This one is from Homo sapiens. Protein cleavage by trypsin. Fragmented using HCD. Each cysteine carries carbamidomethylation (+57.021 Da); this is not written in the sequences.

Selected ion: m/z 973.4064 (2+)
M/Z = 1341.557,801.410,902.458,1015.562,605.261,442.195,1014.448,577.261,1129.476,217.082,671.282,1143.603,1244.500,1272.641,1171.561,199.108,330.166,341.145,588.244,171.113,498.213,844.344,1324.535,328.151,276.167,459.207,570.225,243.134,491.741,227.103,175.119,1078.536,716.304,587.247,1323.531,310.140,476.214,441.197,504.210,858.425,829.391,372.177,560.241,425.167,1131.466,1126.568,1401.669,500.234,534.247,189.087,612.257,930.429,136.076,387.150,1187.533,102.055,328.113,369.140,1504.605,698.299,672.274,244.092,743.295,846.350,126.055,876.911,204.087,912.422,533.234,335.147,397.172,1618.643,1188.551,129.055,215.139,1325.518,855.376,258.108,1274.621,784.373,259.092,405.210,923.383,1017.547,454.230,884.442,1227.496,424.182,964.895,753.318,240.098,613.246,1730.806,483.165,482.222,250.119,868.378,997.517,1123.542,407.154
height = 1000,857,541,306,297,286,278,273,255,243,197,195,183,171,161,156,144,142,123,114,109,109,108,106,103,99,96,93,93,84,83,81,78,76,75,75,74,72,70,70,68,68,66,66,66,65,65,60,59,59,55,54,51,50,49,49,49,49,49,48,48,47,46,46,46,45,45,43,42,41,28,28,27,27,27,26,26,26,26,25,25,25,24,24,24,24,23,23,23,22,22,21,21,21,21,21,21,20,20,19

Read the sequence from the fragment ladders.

The precursor at m/z 973.4064, charge 2+, has a neutral mass of 1944.798 Da.

y ladder, starting at 19.018 for water plus a proton, read from the C-terminus:
y1 175.119: +156.101 = R
y2 335.147: +160.028 = C(+57.02)
y3 498.213: +163.066 = Y
y4 612.257: +114.044 = N
y5 743.295: +131.038 = M
y6 844.344: +101.049 = T
y8 1014.448: +170.104 = perhaps A + V, or G + L/I (order unknown)
y9 1129.476: +115.028 = D
y10 1244.500: +115.024 = maybe D
y11 1341.557: +97.057 = P
y12 1504.605: +163.048 = Y
Whole peptide (MH+) minus the last y ion: 441.20 = residues not identified by this step

b fragments, read from the N-terminus, starting with one proton (1.007):
b2 199.108: +198.101 = perhaps P + T (order unknown)
b3 328.151: +129.043 = E
b4 442.195: +114.044 = N
b5 605.261: +163.066 = Y

So far the sequence reads <198.101>ENYP<115.024>D<170.104>TMNYCR, with masses in place of the unread parts.

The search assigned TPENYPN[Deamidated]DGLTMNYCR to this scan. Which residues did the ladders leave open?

The gap of 198.101 is TP, calculated 198.100.
The gap of 115.024 is N[Deamidated], calculated 115.027.
The gap of 170.104 is GL, calculated 170.106.
Peptide mass: 1944.798 Da (calculated).

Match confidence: 99%
Annotated peaks:
  102.055 immonium E
  136.076 immonium Y
  171.113 a2
  175.119 y1
  199.108 b2
  310.140 b3-18
  328.113 int. PN[Deamidated]D
  328.151 b3
  335.147 y2
  341.145 int. PEN
  407.154 int. ENY
  424.182 b4-18
  425.167 b4-17
  442.195 b4
  498.213 y3
  504.210 int. PENY
  577.261 a5
  587.247 b5-18
  605.261 b5
  612.257 y4
  671.282 y11^2
  743.295 y5
  844.344 y6
  964.895 parent-17^2
  1014.448 y8
  1129.476 y9
  1244.500 y10
  1324.535 y11-17
  1341.557 y11
  1504.605 y12